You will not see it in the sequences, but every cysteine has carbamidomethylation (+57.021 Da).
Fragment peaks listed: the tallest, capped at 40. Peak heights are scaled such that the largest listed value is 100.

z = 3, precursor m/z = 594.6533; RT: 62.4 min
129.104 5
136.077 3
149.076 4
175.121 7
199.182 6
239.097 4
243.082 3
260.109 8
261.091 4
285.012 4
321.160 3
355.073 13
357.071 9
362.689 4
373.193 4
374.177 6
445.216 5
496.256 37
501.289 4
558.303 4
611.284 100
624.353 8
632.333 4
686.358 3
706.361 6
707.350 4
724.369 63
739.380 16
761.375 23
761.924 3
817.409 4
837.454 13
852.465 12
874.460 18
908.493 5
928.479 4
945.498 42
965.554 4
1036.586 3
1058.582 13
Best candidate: KMQLMELAILN[+0.9840]GTYR, probability 99%
PTMs: deamidation on N11; Formula: C78H132N20O23S2; Monoisotopic mass: 1780.9216 Da; Error: +9.3 ppm; Share of listed intensity explained: 78%; Bonds covered: 9 of 14; Protein: KH domain-containing RNA-binding protein QKI (QKI, Q96PU8); Location: 191-205; Taxon: Homo sapiens; Neutral mass: 1780.938 Da
Ions assigned:
129.104 5 unassigned
136.077 3 imm Y
149.076 4 unassigned
175.121 7 y1
199.182 6 unassigned
239.097 4 unassigned
243.082 3 ME-H2O internal
260.109 8 MQ internal
261.091 4 ME internal
285.012 4 unassigned
321.160 3 y2-NH3
355.073 13 unassigned
357.071 9 unassigned
362.689 4 y6^2
373.193 4 MQL internal
374.177 6 LME internal
445.216 5 MELA internal
496.256 37 y4
501.289 4 b4
558.303 4 unassigned
611.284 100 y5
624.353 8 unassigned
632.333 4 b5
686.358 3 unassigned
706.361 6 y6-H2O
707.350 4 unassigned
724.369 63 y6
739.380 16 unassigned
761.375 23 b6
761.924 3 unassigned
817.409 4 unassigned
837.454 13 y7
852.465 12 unassigned
874.460 18 b7
908.493 5 y8
928.479 4 b8-NH3
945.498 42 b8
965.554 4 unassigned
1036.586 3 unassigned
1058.582 13 b9

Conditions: Material from Homo sapiens was analysed. The proteins were cleaved with trypsin. The experiment used HCD for fragmentation.